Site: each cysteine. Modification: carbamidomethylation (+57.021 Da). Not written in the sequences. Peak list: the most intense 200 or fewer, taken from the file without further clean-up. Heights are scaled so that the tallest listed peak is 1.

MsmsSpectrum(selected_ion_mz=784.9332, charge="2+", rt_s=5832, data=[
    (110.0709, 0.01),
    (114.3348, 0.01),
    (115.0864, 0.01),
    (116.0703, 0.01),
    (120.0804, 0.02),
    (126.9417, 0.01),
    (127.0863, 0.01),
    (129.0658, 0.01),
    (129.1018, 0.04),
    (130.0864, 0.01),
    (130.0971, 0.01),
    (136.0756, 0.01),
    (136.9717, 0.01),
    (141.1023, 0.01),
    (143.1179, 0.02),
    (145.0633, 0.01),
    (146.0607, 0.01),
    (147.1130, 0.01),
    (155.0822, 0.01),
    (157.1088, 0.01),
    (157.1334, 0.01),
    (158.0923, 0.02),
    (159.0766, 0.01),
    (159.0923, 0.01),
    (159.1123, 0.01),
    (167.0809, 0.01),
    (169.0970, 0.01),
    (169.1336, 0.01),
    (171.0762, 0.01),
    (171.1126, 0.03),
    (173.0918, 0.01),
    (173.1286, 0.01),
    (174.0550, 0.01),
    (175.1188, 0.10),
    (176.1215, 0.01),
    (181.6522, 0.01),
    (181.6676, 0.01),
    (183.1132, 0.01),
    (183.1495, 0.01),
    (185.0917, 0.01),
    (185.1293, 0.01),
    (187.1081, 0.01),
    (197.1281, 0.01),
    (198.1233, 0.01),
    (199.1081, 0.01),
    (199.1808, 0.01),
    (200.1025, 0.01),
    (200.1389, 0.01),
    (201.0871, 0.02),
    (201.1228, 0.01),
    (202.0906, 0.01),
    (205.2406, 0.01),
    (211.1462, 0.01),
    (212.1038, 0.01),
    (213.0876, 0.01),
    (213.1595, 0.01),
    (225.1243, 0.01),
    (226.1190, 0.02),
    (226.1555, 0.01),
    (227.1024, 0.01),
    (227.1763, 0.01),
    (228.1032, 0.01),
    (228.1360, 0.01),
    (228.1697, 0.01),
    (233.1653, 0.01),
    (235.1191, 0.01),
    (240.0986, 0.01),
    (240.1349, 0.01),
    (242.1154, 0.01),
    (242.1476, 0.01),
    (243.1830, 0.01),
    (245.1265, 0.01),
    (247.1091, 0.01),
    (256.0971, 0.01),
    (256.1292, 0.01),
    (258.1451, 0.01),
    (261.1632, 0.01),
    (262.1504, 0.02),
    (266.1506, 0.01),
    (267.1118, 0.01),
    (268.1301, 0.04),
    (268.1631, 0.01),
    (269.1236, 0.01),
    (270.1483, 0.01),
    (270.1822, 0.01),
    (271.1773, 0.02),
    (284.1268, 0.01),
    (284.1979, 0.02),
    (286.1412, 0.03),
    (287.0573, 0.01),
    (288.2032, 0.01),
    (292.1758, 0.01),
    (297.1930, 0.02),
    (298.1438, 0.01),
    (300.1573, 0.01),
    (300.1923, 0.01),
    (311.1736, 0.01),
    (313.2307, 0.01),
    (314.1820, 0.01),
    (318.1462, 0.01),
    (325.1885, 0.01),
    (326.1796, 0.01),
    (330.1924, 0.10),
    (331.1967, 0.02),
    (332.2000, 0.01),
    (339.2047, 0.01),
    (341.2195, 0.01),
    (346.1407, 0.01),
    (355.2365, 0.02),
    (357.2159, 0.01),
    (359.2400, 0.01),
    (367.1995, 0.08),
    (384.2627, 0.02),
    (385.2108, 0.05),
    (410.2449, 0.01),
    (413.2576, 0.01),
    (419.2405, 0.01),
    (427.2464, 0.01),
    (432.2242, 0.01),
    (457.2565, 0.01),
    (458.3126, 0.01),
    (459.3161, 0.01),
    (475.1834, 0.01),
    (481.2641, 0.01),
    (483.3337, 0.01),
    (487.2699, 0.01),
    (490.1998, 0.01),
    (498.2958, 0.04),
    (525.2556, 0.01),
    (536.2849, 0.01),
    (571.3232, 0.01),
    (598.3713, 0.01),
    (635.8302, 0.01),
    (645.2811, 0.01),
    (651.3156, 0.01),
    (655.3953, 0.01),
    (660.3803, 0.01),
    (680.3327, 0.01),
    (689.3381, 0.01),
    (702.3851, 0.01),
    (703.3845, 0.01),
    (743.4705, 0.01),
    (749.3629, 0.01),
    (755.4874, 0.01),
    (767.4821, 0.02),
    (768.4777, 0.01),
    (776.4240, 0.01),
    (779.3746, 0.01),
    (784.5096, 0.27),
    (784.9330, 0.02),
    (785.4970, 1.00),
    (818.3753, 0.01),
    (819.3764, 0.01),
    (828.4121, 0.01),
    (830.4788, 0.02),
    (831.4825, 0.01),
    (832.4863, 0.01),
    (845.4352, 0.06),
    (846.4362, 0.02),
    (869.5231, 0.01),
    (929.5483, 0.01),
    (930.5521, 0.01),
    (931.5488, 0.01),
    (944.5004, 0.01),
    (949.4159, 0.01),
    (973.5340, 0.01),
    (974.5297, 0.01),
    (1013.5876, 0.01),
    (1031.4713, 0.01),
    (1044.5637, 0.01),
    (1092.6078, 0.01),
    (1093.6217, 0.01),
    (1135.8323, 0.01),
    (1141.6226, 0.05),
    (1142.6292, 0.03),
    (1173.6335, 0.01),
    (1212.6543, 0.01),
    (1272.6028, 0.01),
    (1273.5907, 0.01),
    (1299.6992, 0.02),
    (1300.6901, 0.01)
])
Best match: AVVSAPAKPGTTWQR
Certainty: 0.99
PTMs: none
Formula: C70H113N21O20
Monoisotopic mass: 1567.8471 Da
Error: +3.0 ppm
Share of listed intensity explained: 16%
Cleavages seen: 8 of 14
Source protein: ATP-dependent Clp protease adapter protein ClpS (clpS, P9WPC1)
Residues: 2-16
Neutral mass: 1567.852 Da
Annotated peaks: 143.1179 [a2], 157.1088 [y1-H2O], 158.0923 [y1-NH3], 159.0923 [immonium W], 171.1126 [b2], 175.1188 [y1], 176.1215 [y1 isotope], 240.1349 [int. APA], 256.1292 [int. SAP], 258.1451 [int. VSA], 270.1822 [b3], 297.1930 [int. PAK], 339.2047 [b4-H2O], 357.2159 [b4], 410.2449 [b5-H2O], 487.2699 [y8++], 571.3232 [y10++], 776.4240 [prec-NH3++], 784.9330 [prec++], 828.4121 [y7-NH3], 845.4352 [y7], 846.4362 [y7 isotope], 973.5340 [y8], 974.5297 [y8 isotope], 1044.5637 [y9], 1141.6226 [y10], 1142.6292 [y10 isotope], 1212.6543 [y11], 1299.6992 [y12]

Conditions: Species: Mycobacterium tuberculosis H37Rv. Cultures induced with anhydrotetracycline 36 h, labelled with azidohomoalanine 12 h; newly synthesized proteins captured on alkyne click-chemistry resin, on-column trypsin digestion; label-free LC-MS/MS on Orbitrap Eclipse. Cleaved with trypsin. Spectra from Orbitrap Eclipse.